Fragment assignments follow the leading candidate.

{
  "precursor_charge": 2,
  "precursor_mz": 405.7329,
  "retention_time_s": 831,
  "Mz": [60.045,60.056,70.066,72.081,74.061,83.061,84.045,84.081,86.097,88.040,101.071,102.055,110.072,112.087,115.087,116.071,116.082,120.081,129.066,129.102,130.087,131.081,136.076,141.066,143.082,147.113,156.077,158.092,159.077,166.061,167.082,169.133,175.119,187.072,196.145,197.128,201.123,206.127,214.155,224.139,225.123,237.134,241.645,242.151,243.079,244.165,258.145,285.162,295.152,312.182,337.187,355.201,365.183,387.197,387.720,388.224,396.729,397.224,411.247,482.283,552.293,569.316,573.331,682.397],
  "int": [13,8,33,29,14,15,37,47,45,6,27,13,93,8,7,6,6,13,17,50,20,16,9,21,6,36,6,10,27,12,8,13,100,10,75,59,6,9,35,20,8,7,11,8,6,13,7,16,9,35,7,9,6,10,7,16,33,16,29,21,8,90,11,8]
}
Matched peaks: 175.119 y(1), 110.072 imm. H, 569.316 y(5), 86.097 imm. L/I, 84.045 imm. Q-NH3, 214.155 a(2), 312.182 y(2), 396.729 precursor-H2O++, 411.247 y(3), 72.081 imm. V, 159.077 int(SA), 101.071 a(1), 141.066 int(SA-H2O), 482.283 y(4), 224.139 b(2)-H2O, 131.081 int(SA-CO), 285.162 y(5)++, 397.224 precursor-NH3++, 60.045 imm. S, 241.645 y(4)++, 158.092 y(1)-NH3, 295.152 y(2)-NH3, 112.087 imm. R-NH3, 225.123 b(2)-NH3, 242.151 b(2), 552.293 y(5)-NH3, 682.397 y(6), 237.134 int(VH), 258.145 int(SAV), 201.123 int(LS)
Match: QLSAVHR - near certain
Formula: C34H59N13O10
Cleavages seen: 6 of 6
Protein: Large ribosomal subunit protein eL15 (rpl-15, P91374)
Species: Caenorhabditis elegans

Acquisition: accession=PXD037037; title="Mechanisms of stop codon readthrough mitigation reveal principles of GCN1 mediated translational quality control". The study's record names Caenorhabditis elegans and Homo sapiens. Protease: trypsin. The peptide ions were fragmented by HCD; the mass spectrometer was Q Exactive HF.